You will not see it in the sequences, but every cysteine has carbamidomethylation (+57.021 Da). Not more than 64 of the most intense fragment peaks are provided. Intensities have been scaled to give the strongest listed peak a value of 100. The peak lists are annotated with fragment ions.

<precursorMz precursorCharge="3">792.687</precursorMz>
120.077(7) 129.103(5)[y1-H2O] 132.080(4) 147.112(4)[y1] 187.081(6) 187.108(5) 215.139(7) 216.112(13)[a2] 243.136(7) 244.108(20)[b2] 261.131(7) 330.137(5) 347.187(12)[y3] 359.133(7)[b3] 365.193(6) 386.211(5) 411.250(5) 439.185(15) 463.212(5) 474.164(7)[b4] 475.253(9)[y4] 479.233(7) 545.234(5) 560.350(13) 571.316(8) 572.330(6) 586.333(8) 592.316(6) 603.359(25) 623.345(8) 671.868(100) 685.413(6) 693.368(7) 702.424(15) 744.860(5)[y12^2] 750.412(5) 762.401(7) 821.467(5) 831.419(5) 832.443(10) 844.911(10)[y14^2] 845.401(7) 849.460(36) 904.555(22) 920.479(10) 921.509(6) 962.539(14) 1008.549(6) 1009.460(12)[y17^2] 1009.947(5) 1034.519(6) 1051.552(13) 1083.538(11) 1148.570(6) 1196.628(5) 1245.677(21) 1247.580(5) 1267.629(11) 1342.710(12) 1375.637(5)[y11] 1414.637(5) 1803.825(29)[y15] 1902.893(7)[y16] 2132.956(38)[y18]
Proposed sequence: GWDDVDAEIEEIREEDQAEK (high)
Molecular formula: C99H150N26O42
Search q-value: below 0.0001
Residues the ladder does not order: G1-W2, A7-E8, E10-D16, A18-E19

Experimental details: Sample species: Sus scrofa domesticus. Conditions of this sample: material: spermatozoa. Proteins were cut into peptides with trypsin. MS/MS acquired on TripleTOF 5600.